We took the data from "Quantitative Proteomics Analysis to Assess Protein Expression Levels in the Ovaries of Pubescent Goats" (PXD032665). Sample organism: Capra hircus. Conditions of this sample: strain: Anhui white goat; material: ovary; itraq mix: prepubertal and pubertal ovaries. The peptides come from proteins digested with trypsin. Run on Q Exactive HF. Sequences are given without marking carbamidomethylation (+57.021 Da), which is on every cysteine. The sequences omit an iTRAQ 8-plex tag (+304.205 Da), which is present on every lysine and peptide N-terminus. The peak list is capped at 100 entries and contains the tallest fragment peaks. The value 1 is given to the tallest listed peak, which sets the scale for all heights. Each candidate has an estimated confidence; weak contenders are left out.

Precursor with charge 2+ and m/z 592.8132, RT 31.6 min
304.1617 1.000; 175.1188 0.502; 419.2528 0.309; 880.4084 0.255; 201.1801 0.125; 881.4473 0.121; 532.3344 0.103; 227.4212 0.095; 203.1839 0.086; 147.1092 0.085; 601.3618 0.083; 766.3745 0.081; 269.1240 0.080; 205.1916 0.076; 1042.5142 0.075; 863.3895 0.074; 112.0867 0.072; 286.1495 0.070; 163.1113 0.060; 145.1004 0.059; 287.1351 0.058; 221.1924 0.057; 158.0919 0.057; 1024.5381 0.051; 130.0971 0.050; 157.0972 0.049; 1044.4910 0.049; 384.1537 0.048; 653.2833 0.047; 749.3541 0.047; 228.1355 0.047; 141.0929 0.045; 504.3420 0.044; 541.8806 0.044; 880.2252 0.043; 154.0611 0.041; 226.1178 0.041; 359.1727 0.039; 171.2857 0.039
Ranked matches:
* NLSFDER	90%
Chemical formula: C44[13C]7H81N14[15N]O17
Calculated mass: 1183.6140 Da
Matched intensity: 57%
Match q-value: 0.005
Measured neutral mass: 1183.612 Da
Stretches of unproven order: S3-D5
Fragment ions: 304.1617 (y_2) | 175.1188 (y_1) | 419.2528 (b_1) | 532.3344 (b_2) | 601.3618 (b_3-H2O) | 766.3745 (y_6) | 112.0867 (imm R-NH3) | 286.1495 (y_2-H2O) | 287.1351 (y_2-NH3) | 158.0919 (y_1-NH3) | 653.2833 (y_5) | 749.3541 (y_6-NH3) | 504.3420 (a_2)